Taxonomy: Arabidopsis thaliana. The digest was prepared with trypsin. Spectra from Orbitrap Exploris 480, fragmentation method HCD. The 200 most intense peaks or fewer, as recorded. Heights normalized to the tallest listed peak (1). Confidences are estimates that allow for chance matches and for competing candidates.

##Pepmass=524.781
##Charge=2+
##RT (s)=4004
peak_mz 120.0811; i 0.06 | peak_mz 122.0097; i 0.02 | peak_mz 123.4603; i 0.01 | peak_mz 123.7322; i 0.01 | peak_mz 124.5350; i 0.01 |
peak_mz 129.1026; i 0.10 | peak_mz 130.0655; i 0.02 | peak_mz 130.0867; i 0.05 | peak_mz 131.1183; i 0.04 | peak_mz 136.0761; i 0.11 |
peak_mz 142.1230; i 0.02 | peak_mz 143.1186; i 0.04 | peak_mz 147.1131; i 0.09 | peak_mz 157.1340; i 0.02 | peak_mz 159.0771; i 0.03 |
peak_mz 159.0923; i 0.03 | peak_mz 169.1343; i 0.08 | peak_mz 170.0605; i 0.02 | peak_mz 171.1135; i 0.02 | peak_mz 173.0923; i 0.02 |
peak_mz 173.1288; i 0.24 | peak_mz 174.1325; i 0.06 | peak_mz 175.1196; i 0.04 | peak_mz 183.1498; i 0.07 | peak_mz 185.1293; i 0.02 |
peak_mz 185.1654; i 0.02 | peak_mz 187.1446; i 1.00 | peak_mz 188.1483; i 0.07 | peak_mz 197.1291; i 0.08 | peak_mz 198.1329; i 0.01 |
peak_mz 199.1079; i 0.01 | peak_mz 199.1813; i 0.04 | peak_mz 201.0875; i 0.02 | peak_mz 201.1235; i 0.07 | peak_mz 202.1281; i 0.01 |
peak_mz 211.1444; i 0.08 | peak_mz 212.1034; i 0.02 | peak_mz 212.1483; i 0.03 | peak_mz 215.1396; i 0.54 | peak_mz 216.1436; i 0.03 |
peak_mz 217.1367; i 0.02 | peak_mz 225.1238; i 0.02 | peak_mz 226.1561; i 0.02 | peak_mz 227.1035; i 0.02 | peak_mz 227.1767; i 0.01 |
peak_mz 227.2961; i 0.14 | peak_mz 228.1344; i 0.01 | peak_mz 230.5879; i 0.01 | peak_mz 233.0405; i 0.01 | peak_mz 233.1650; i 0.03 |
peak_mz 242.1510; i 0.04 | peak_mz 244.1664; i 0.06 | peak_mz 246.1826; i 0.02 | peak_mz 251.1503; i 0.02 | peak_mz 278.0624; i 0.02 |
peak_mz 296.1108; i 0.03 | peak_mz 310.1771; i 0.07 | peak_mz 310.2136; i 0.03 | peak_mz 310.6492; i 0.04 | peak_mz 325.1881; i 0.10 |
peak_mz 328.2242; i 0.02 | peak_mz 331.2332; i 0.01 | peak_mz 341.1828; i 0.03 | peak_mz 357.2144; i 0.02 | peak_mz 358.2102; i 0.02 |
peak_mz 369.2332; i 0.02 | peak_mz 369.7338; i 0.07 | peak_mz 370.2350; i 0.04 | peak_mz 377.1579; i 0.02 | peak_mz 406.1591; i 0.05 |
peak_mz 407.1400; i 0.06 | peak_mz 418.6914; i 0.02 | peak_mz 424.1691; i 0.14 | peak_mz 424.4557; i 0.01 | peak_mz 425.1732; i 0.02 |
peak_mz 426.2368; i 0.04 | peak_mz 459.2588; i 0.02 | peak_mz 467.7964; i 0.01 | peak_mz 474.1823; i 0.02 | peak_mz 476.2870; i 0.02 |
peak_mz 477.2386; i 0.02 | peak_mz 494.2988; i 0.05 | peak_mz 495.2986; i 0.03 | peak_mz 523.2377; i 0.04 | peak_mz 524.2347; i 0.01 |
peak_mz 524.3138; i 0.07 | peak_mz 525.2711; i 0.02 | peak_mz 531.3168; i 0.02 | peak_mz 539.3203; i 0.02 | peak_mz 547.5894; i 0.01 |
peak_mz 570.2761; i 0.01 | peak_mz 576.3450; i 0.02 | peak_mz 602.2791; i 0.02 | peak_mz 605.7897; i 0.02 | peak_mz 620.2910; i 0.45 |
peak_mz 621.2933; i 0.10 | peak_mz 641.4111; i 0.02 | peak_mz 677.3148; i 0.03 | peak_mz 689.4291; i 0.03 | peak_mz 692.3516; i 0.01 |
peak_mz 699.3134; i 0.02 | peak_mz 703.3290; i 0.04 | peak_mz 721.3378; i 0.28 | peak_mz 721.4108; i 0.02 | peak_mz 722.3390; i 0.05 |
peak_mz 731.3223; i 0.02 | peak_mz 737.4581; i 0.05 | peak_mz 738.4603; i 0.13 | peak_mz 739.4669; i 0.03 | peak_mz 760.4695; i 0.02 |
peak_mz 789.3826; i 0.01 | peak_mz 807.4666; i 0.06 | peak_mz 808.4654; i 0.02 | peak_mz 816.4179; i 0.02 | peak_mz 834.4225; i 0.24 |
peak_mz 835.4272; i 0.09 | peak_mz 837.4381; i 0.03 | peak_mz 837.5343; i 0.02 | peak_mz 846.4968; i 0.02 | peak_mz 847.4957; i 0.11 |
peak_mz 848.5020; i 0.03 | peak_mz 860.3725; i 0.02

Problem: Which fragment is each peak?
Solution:
m/z 129.10: y1-H2O
m/z 130.09: y1-NH3
m/z 147.11: y1
m/z 171.11: int. TP-CO
m/z 187.14: a2
m/z 188.15: a2 isotope
m/z 197.13: b2-H2O
m/z 198.13: b2-H2O isotope
m/z 199.11: int. TP
m/z 199.18: int. LI-CO
m/z 215.14: b2
m/z 216.14: b2 isotope
m/z 227.18: int. LI
m/z 228.13: int. VQ
m/z 278.06: int. QC[+45.9877]
m/z 296.11: y2
m/z 310.21: b3-H2O
m/z 310.65: y5^2+
m/z 325.19: int. PVQ
m/z 328.22: b3
m/z 406.16: y3-H2O
m/z 407.14: y3-NH3
m/z 424.17: y3
m/z 425.17: y3 isotope
m/z 426.24: int. TPVQ
m/z 474.18: int. PVQC[+45.9877]
m/z 620.29: y5
m/z 621.29: y5 isotope
m/z 703.33: y6-H2O
m/z 721.34: y6
m/z 722.34: y6 isotope
m/z 816.42: y7-H2O
m/z 834.42: y7
m/z 835.43: y7 isotope

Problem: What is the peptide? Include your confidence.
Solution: TLITPVQC[+45.9877]K
Estimated confidence: 0.99

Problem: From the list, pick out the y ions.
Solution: y1, y2, y3, y5, y6 and y7.

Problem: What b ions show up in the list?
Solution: b2 and b3.